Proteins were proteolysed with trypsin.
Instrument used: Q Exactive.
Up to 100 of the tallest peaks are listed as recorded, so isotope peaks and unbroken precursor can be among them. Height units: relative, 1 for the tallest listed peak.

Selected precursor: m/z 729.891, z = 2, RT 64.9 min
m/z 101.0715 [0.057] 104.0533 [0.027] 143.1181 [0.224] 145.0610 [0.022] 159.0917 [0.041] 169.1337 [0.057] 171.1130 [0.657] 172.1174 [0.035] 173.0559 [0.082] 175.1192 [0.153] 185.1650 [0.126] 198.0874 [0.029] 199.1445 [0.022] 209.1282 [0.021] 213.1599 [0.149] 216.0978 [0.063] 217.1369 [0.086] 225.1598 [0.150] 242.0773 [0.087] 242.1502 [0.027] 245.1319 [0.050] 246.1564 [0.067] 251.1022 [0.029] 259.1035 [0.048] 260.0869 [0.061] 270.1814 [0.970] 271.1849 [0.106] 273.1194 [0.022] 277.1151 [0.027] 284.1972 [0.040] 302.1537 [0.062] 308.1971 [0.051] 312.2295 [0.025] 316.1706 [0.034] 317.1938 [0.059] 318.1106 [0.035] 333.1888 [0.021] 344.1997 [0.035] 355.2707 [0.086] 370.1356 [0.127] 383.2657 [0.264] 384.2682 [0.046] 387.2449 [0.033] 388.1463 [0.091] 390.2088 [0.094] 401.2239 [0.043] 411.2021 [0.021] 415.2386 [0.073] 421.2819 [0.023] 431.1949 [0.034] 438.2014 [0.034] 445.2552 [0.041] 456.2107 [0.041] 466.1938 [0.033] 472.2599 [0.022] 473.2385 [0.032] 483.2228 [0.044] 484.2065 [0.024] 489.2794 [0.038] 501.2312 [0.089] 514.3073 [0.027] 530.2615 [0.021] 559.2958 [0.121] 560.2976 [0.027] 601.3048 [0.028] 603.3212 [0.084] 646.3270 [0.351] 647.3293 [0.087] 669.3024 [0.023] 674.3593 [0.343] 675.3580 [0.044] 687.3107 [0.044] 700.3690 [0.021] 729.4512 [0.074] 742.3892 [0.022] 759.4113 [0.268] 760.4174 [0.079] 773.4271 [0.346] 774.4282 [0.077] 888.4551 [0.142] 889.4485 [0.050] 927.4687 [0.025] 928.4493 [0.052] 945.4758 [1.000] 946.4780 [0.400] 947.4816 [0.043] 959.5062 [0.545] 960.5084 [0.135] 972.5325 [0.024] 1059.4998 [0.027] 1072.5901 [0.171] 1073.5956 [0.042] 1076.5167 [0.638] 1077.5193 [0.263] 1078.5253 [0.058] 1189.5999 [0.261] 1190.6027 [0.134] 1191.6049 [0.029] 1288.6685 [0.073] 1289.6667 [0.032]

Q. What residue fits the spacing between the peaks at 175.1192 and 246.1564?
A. They sit 71.0372 apart, and that matches alanine (A) (residue mass 71.0371).

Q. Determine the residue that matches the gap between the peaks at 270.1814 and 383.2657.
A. Spacing 113.0843 -> leucine or isoleucine (L/I), residue mass 113.0841.

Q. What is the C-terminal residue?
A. R, arginine.

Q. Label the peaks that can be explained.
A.
175.1192 y1
246.1564 y2
317.1938 y3
445.2552 y4
559.2958 y5
646.3270 y6
759.4113 y7
888.4551 y8
945.4758 y9
473.2385 y9^2
1076.5167 y10
1189.5999 y11
1288.6685 y12
171.1130 b2
270.1814 b3
383.2657 b4
514.3073 b5
700.3690 b7
742.3892 y7-17
927.4687 y9-18
928.4493 y9-17
1059.4998 y10-17
143.1181 a2
355.2707 a4
185.1650 VL-28 internal
199.1445 VV internal
213.1599 VL internal
217.1369 LM-28 internal
245.1319 LM internal
302.1537 LMG internal
312.2295 VVL internal
318.1106 MGE internal
344.1997 VLM internal
401.2239 VLMG internal
431.1949 LMGE internal
101.0715 Q immonium
104.0533 M immonium
172.1174 b2 isotope
271.1849 b3 isotope
384.2682 b4 isotope
560.2976 y5 isotope
647.3293 y6 isotope
760.4174 y7 isotope
946.4780 y9 isotope
947.4816 y9 2nd isotope
1077.5193 y10 isotope
1078.5253 y10 2nd isotope
1190.6027 y11 isotope
1191.6049 y11 2nd isotope
1289.6667 y12 isotope

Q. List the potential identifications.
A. AVVLMGELSNQAAR
How sure: 0.99

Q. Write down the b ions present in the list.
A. b2, b3, b4, b5 and b7.

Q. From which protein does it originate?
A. Monosaccharide ABC transporter substrate-binding protein, CUT2 family (Pden_1684, A1B2N7), residues 154 to 167.

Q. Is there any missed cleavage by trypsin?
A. Missed sites: 0.

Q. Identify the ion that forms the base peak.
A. At m/z 945.4758: y9, corresponding to the last 9 residues (GELSNQAAR), charge 1+.